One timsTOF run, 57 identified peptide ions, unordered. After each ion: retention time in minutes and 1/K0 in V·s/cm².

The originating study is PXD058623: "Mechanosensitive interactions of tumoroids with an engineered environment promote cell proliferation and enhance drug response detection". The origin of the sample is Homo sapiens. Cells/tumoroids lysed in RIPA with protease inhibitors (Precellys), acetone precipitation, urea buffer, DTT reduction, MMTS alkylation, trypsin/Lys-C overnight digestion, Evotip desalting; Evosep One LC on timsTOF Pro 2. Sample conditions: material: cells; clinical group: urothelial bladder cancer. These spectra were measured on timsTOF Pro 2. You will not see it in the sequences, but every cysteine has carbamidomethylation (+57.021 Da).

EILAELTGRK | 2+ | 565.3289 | 21.9 min | 0.884
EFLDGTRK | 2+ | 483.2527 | 10.6 min | 0.822
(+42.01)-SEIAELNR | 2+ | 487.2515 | 12.2 min | 0.799
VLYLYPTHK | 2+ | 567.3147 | 20.0 min | 0.867
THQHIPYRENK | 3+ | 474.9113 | 6.1 min | 0.757
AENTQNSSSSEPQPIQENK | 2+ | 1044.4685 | 9.2 min | 1.125
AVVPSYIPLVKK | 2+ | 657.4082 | 27.1 min | 0.972
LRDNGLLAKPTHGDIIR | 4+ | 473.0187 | 16.6 min | 0.827
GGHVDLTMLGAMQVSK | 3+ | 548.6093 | 30.8 min | 0.857
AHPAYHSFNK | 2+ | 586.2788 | 6.8 min | 0.862
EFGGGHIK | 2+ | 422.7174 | 8.2 min | 0.765
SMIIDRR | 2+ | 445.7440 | 10.2 min | 0.778
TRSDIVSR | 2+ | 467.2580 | 6.3 min | 0.780
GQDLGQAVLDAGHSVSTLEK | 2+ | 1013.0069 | 31.3 min | 1.235
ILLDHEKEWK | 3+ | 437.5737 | 15.9 min | 0.761
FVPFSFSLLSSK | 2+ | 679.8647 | 41.7 min | 0.944
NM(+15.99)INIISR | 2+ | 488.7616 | 18.0 min | 0.818
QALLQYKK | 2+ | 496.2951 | 11.6 min | 0.831
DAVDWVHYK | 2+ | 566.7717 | 21.7 min | 0.872
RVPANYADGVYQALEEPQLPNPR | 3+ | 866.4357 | 32.6 min | 0.998
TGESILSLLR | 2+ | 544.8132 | 38.3 min | 0.840
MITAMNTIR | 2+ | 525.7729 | 20.6 min | 0.835
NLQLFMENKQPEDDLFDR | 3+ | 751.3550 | 34.7 min | 0.879
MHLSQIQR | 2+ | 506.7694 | 11.0 min | 0.827
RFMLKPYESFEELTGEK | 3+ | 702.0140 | 32.6 min | 0.901
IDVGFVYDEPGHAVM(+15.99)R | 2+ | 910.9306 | 26.7 min | 1.145
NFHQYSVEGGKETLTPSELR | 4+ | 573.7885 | 19.9 min | 0.855
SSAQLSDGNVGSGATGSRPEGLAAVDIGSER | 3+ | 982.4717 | 23.3 min | 1.031
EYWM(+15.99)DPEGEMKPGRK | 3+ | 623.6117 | 16.5 min | 0.800
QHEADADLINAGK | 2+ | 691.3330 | 12.5 min | 0.937
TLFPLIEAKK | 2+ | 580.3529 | 29.5 min | 0.907
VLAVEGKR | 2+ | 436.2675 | 10.8 min | 0.801
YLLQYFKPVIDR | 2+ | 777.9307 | 34.9 min | 1.076
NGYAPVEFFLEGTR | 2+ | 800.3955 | 40.5 min | 1.013
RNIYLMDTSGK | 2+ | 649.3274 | 17.0 min | 0.917
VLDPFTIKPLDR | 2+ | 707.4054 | 32.9 min | 1.010
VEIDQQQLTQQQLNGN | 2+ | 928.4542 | 22.5 min | 1.075
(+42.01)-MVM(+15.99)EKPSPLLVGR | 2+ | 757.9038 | 29.7 min | 1.049
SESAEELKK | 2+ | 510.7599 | 5.7 min | 0.822
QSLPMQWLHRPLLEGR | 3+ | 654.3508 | 32.2 min | 0.879
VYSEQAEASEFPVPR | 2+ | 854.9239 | 24.6 min | 1.046
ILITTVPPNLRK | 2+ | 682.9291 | 23.0 min | 0.959
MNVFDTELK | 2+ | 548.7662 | 28.3 min | 0.879
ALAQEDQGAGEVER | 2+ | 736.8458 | 10.6 min | 0.952
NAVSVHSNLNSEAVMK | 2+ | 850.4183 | 15.8 min | 1.068
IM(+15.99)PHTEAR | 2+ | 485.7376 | 5.2 min | 0.789
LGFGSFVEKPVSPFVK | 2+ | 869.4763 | 34.3 min | 1.145
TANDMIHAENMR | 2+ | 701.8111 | 13.4 min | 0.940
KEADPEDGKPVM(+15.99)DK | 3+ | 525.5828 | 5.5 min | 0.796
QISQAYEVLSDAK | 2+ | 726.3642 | 25.1 min | 0.979
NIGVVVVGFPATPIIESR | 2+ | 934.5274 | 40.7 min | 1.120
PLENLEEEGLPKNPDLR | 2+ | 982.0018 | 25.2 min | 1.093
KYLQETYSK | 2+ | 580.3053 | 9.1 min | 0.881
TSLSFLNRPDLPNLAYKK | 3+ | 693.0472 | 31.3 min | 0.908
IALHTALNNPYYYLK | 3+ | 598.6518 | 31.5 min | 0.854
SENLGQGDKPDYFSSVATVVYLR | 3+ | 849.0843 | 35.9 min | 1.064
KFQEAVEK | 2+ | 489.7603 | 7.2 min | 0.796